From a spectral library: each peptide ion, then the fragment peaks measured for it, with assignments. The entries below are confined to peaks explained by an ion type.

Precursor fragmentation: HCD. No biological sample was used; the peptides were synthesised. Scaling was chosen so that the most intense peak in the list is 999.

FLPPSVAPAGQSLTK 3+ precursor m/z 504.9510
617.8413; 999 (y(13)-H2O++)
626.8467; 868 (y(13)++)
392.2205; 646 (y(8)-H2O++)
401.2256; 645 (y(8)++)
233.1641; 516 (a(2))
801.4438; 394 (y(8))
452.2489; 387 (int(PPSVA))
641.3640; 386 (b(6))
783.4338; 320 (y(8)-H2O)
712.4008; 222 (b(7))
261.1589; 216 (b(2))
120.0806; 208 (immonium F)
381.2126; 143 (int(PPSV))
615.3441; 139 (y(6)-H2O)
686.3806; 122 (y(7)-H2O)
633.3547; 117 (y(6))
704.3917; 110 (y(7))
436.7440; 98 (y(9)++)
427.7405; 68 (y(9)-H2O++)
542.2969; 62 (b(5))
623.3532; 60 (b(6)-H2O)
569.3159; 57 (y(12)-H2O++)
684.4029; 56 (a(7))
230.1490; 49 (y(2)-H2O)
169.0970; 48 (int(AP))
430.2645; 46 (y(4)-H2O)
282.1442; 46 (int(PPS))
524.2869; 44 (b(5)-H2O)
578.3196; 39 (y(12)++)
694.3917; 39 (b(7)-H2O)
418.2332; 35 (y(13)+++)
854.4688; 34 (y(9)-H2O)
264.1335; 32 (int(PPS-H2O))
141.1018; 27 (int(AP-CO))
613.3682; 25 (a(6))
872.4848; 25 (y(9))
448.2756; 22 (y(4))
Confidence: 0.99